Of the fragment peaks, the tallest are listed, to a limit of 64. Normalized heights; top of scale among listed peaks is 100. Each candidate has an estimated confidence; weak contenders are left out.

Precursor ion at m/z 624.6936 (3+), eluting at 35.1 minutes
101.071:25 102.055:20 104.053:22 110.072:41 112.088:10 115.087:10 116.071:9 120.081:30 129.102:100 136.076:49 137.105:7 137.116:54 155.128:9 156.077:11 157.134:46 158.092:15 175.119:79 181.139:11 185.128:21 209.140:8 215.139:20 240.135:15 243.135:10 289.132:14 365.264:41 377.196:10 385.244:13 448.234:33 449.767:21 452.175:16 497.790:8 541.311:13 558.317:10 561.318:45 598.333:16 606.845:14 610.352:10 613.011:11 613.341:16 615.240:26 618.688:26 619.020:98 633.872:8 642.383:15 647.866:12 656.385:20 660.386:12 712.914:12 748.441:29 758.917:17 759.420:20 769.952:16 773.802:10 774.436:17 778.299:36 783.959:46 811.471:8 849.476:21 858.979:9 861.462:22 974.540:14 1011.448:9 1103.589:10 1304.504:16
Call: AKRKREELSNVLAAMR (very strong)
Modified residues: none
Monoisotopic mass: 1871.0523 Da
Mass error: +3.5 ppm
Cleavages seen: 12 of 15
Organism: Homo sapiens
Order not fixed by the main ion series: A1-K2, K4-E6
Fragment ions: imm E = 102.055; imm M = 104.053; imm R-NH3 = 112.088; LA-CO internal = 157.134; y1-NH3 = 158.092; y1 = 175.119; LA internal = 185.128; EL-CO internal = 215.139; EL internal = 243.135; y2-NH3 = 289.132; y3 = 377.196; b6(2+) = 385.244; y4 = 448.234; b7(2+) = 449.767; b8-NH3(2+) = 497.790; b9-NH3(2+) = 541.311; y14(3+) = 558.317; y5 = 561.318; b10-NH3(2+) = 598.333; b10(2+) = 606.845; precursor-H2O(3+) = 618.688; precursor-NH3(3+) = 619.020; b11-NH3(2+) = 647.866; b11(2+) = 656.385; y6 = 660.386; b12(2+) = 712.914; b13(2+) = 748.441; y13(2+) = 758.917; y13(2+) 13C = 759.420; y7 = 774.436; b14(2+) = 783.959; b15(2+) = 849.476; y8 = 861.462; y9 = 974.540; y10 = 1103.589

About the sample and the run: Sample from Homo sapiens. Peptides were generated by digestion with trypsin. Spectra were acquired by HCD fragmentation.